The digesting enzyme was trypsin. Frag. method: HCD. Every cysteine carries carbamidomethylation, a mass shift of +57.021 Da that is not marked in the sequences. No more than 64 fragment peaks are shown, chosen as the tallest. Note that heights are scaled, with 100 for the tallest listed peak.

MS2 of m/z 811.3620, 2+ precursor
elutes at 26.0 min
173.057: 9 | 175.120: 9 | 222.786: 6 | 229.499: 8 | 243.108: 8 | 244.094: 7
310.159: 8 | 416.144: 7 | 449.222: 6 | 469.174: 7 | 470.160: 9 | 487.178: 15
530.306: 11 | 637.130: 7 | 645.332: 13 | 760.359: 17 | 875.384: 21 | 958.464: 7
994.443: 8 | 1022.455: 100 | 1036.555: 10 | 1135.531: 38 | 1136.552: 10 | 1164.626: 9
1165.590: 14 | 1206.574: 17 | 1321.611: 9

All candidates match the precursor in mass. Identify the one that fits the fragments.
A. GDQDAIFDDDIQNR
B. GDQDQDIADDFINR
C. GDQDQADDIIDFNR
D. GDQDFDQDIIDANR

Answer A: GDQDAIFDDDIQNR. Counting the matched b and y ions gives 12 for A, 5 for B, 5 for C and 5 for D.

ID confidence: confident
Annotation:
b2: 173.057
y1: 175.120
internal QN: 243.108
internal DQ: 244.094
b4: 416.144
b5-H2O: 469.174
b5-NH3: 470.160
b5: 487.178
y4: 530.306
y5: 645.332
y6: 760.359
y7: 875.384
y8: 1022.455
y9: 1135.531
y10: 1206.574
y11: 1321.611